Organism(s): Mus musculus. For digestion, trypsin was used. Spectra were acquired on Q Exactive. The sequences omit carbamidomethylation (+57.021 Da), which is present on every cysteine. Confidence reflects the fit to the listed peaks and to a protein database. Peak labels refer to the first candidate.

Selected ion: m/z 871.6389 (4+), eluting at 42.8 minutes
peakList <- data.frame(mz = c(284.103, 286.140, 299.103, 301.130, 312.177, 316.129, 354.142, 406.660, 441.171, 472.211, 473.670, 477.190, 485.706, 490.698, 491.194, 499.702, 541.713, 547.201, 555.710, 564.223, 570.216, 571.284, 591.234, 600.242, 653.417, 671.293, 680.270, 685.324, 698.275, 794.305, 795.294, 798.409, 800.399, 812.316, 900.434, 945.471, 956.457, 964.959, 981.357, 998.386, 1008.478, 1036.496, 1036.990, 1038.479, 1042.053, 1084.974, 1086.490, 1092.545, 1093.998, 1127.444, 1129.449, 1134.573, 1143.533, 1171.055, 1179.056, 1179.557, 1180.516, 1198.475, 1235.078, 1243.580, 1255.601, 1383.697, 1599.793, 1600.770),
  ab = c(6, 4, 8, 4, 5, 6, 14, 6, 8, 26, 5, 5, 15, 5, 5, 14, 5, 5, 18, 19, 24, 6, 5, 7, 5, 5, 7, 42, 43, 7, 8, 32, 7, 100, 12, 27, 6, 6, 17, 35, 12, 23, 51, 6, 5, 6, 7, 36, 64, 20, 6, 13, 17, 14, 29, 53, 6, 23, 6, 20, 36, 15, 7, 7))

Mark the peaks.
312.177 → y2
472.211 → y3
571.284 → y4
286.140 → y4++
685.324 → y5
798.409 → y6
945.471 → y7
1092.545 → y8
1255.601 → y9
1383.697 → y10
1599.793 → y12
800.399 → y12++
900.434 → y14++
1036.496 → y17++
1093.998 → y18++
1143.533 → y19++
1179.056 → y20++
1243.580 → y21++
354.142 → b3
441.171 → b4
570.216 → b5
698.275 → b6
812.316 → b7
406.660 → b7++
998.386 → b8
499.702 → b8++
1127.444 → b9
564.223 → b9++
1198.475 → b10
1084.974 → y18-H2O++
1235.078 → y21-NH3++
680.270 → b6-H2O
794.305 → b7-H2O
795.294 → b7-NH3
981.357 → b8-NH3
490.698 → b8-H2O++
491.194 → b8-NH3++
555.710 → b9-NH3++
591.234 → b10-NH3++
301.130 → internal-NW
316.129 → internal-WE
1036.990 → y17++ isotope
1179.557 → y20++ isotope

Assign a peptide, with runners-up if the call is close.
1. HSESEQNWEAVDGSQAESEKYFFINVCHR, probability 99%

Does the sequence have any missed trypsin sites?
1 skipped, after K20.

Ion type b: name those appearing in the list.
b3, b4, b5, b6, b7, b8, b9 and b10.